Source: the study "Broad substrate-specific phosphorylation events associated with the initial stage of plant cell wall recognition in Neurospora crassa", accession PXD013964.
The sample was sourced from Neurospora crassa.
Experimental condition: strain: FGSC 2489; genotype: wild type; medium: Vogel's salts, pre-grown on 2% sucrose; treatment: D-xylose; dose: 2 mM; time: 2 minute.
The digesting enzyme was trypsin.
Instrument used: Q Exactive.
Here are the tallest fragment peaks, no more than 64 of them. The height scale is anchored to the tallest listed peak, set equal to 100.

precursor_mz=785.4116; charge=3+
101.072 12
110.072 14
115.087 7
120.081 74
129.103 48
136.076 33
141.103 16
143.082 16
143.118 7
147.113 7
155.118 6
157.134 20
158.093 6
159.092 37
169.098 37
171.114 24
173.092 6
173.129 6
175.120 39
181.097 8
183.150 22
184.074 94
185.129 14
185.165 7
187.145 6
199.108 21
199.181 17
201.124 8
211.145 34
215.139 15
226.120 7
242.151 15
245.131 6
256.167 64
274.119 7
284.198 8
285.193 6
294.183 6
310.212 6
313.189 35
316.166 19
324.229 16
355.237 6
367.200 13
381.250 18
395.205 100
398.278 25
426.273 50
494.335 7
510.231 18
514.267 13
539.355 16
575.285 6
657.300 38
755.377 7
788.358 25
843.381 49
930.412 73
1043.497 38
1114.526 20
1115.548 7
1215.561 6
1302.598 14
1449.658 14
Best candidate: AALLGLPTPAFSTALSWFDGYR
Chance of being right: 99%
Could also be: none
Chemical formula: C112H164N26O30
Precursor error: +1.0 ppm
Bonds covered: 13 of 21
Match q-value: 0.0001
Protein: 6-phosphogluconate dehydrogenase, decarboxylating (ppm-2, Q7SFZ4)
Protein's organism: Neurospora crassa
Order not fixed by the main ion series: L4-G5, P7-F11, S12-T13, G20-Y21
Fragment annotation: 115.087 a2; 120.081 immonium F; 136.076 immonium Y; 141.103 internal PA-CO; 143.082 b2; 143.118 internal LG-CO; 157.134 internal AL-CO; 158.093 y1-NH3; 159.092 immonium W; 169.098 internal PA; 171.114 internal LG; 173.092 internal TA; 173.129 internal LS-CO; 175.120 y1; 181.097 internal PT-H2O; 183.150 internal LP-CO; 185.129 internal AL; 199.108 internal PT; 201.124 internal LS; 211.145 internal LP; 256.167 b3; 274.119 internal SW; 284.198 internal LLG; 316.166 internal PAF; 355.237 internal ALLG; 367.200 internal PTPA; 381.250 internal LGLP; 395.205 y3; 398.278 a5; 426.273 b5; 510.231 y4; 514.267 internal PTPAF; 539.355 b6; 575.285 internal PAFSTA; 657.300 y5; 843.381 y6; 930.412 y7; 1043.497 y8; 1114.526 y9; 1302.598 y11